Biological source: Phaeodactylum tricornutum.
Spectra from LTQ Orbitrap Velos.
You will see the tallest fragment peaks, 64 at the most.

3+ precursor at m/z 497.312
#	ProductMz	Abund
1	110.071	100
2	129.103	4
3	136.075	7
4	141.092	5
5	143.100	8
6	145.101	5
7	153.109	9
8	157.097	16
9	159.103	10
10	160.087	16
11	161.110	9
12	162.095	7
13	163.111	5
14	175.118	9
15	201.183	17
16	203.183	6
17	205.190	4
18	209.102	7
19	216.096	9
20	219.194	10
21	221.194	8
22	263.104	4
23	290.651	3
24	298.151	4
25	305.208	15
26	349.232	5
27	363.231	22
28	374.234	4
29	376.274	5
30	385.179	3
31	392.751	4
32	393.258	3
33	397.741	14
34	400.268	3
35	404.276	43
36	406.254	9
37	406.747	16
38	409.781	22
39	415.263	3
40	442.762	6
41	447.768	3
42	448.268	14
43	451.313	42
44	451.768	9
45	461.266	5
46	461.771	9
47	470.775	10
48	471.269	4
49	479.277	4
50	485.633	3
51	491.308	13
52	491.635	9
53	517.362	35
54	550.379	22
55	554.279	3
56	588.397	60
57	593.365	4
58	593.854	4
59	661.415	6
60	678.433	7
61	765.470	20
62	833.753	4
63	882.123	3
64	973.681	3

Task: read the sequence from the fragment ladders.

Converting the precursor at m/z 497.312 (3+) to neutral mass gives 1488.914 Da.

y series, reading in from the C-terminus, initial value water plus a proton (19.018):
y1 451.313: +432.295 = K(+304.21)
y2 550.379: +99.066 = V
y3 678.433: +128.054 = Q
y4 765.470: +87.037 = S
Step from the last y ion to MH+: 724.45 = residues not identified by this step

For the b series, read from the N-terminus and start from a proton (1.007):
b1 404.276: +403.269 = V with the terminal +304.21
b2 517.362: +113.086 = L/I
b3 588.397: +71.035 = A

Between the cleavages of b 588.397 and y 765.470, by the precursor mass: 137.06 = H

The spectrum matches (+304.21)-VIAHSQVK(+304.21), whose calculated mass is 1488.924 Da. The ladders do not distinguish L from I.

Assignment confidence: firm, 99%
Assignments:
y1 451.31
y2 550.38
y3 678.43
y4 765.47
y5++ 451.77
b1 404.28
b2 517.36
b3 588.40
b4++ 363.23
b5++ 406.75
b6++ 470.78
y3-NH3 661.42
y4-H2O++ 374.23
y5-H2O++ 442.76
b5-H2O++ 397.74
b6-H2O++ 461.77
p-H2O+++ 491.31
p-NH3+++ 491.64
AH internal 209.10
SQ internal 216.10
H immonium 110.07
cleaved tag 305.21
b6++ M+1 471.27